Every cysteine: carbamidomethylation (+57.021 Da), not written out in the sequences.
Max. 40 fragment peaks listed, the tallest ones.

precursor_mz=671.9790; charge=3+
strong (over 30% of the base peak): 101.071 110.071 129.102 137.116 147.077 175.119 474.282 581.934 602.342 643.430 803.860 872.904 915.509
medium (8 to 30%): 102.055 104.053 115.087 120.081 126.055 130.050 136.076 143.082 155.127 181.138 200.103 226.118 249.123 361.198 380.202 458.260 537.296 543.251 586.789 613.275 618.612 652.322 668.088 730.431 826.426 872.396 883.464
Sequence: AAQHGMDDDGTGQKQIWR [confident]
Mods: none
Elemental formula: C83H128N28O29S
Bonds covered: 11 of 17
Protein match: Gelsolin (GSN, P06396)
Species: Homo sapiens
Neutral mass: 2012.915 Da
Interpreted peaks: imm(Q) at 101.071; imm(M) at 104.053; imm(H) at 110.071; a2 at 115.087; b2 at 143.082; y1 at 175.119; internal-AQ at 200.103; y2 at 361.198; y7^2 at 458.260; y3 at 474.282; y9^2 at 537.296; y15^3 at 581.934; y4 at 602.342; y11^2 at 652.322; y5 at 730.431; y14^2 at 803.860; y15^2 at 872.396; y15^2 M+1 at 872.904; y7 at 915.509

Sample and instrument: The sample material stems from Homo sapiens. Recorded for this sample: strain: MCF-7; material: cell lysate; method: SILAC, Q Exactive; silac pair: MCF-7 vs MCF-7 control. Acquired with HCD fragmentation.